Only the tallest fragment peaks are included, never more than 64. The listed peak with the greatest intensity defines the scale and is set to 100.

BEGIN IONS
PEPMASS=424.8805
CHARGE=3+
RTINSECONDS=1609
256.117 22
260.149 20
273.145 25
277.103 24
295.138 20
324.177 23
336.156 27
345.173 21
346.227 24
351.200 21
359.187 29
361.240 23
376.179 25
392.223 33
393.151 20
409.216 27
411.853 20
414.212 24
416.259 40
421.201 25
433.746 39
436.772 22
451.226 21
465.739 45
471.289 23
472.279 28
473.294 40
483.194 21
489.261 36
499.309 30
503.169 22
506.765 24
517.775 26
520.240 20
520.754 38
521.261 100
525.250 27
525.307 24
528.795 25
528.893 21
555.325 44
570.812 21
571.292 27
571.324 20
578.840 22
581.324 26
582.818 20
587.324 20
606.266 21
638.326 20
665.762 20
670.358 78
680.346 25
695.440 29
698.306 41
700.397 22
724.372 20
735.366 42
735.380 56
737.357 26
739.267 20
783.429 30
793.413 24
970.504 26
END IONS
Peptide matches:
1. DVQM[Oxidation]LDGHITK - very high
Molecular formula: C53H89N15O19S
Calculated mass: 1271.6180 Da
Error: +1.3 ppm
Share of listed intensity explained: 21%
Backbone bonds with an ion: 5 of 10
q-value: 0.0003
Neutral mass: 1271.620 Da
Peak identities:
- y9-NH3^2+, 521.261
- y6, 670.358
- y8^2+, 465.739
- y5, 555.325
- y9-H2O^2+, 520.754
- y7^2+, 392.223
- y7, 783.429
- y3, 361.240

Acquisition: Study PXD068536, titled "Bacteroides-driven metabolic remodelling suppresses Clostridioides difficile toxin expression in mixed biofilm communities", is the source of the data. In terms of species, the sample is from Phocaeicola dorei CL02T00C15. Recorded for this sample: strain: CL02T00C15; medium: SAB+ broth. Protein cleavage by trypsin. Note that the instrument was timsTOF Pro.